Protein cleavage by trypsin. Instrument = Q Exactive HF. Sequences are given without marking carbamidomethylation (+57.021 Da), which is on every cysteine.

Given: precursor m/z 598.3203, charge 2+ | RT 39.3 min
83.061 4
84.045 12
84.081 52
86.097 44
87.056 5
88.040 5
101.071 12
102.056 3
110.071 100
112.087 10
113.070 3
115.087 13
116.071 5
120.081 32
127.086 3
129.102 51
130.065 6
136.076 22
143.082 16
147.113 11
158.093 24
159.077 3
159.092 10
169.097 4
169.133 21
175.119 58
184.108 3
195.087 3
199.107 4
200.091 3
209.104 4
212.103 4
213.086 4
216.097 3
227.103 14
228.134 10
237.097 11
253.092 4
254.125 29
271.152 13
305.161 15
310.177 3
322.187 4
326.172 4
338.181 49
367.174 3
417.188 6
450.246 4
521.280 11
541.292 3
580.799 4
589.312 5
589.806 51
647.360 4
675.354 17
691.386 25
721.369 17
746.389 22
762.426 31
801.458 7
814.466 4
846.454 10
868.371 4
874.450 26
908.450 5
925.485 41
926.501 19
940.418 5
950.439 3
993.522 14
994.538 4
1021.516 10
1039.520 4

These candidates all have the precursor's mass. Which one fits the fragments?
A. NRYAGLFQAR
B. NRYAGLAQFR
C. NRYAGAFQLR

Option B. Matched b and y ions: 10 for A, 14 for B and 8 for C.

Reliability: very high
Peak labels:
84.045 → imm Q-NH3
86.097 → imm L/I
87.056 → a1
101.071 → imm Q
112.087 → imm R-NH3
120.081 → imm F
136.076 → imm Y
158.093 → y1-NH3
175.119 → y1
254.125 → b2-NH3
271.152 → b2
305.161 → y2-NH3
322.187 → y2
338.181 → b6²⁺
417.188 → b3-NH3
450.246 → y3
521.280 → y4
541.292 → y9²⁺
589.312 → precursor-H2O²⁺
589.806 → precursor-NH3²⁺
647.360 → a6
675.354 → b6
691.386 → y6
746.389 → b7
762.426 → y7
846.454 → a8
874.450 → b8
908.450 → y8-NH3
925.485 → y8
993.522 → a9
1021.516 → b9